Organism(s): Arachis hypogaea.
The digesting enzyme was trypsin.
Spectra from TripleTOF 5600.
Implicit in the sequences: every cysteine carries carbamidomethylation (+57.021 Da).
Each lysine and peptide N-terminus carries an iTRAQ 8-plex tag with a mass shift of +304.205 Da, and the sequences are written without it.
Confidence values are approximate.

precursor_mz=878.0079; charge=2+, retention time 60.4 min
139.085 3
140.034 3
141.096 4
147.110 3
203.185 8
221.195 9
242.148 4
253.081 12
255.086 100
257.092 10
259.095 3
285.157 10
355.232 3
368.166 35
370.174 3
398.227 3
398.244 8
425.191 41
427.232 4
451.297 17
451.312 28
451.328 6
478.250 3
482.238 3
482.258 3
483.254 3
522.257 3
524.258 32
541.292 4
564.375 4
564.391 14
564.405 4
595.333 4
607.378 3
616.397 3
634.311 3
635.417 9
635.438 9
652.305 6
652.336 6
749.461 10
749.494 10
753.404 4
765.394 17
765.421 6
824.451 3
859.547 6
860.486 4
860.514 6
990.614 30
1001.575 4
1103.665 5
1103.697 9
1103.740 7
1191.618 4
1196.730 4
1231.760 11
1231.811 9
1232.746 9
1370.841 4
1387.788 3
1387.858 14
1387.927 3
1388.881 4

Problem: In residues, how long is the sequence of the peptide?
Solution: Peptide length = 10 residues.

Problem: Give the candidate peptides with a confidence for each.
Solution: AM[+15.9949]ELQVQAIK
Confidence: 0.99

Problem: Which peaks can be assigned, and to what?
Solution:
* 451.312 = y1
* 564.405 = y2
* 634.311 = b3-H2O
* 635.438 = y3
* 652.336 = b3
* 765.421 = b4
* 990.614 = y6
* 1103.697 = y7
* 1191.618 = b8
* 1232.746 = y8

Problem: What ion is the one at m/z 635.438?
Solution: The peak at m/z 635.438 is y3: the last 3 residues (AIK), charge 1+.

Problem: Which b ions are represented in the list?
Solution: b3, b4 and b8.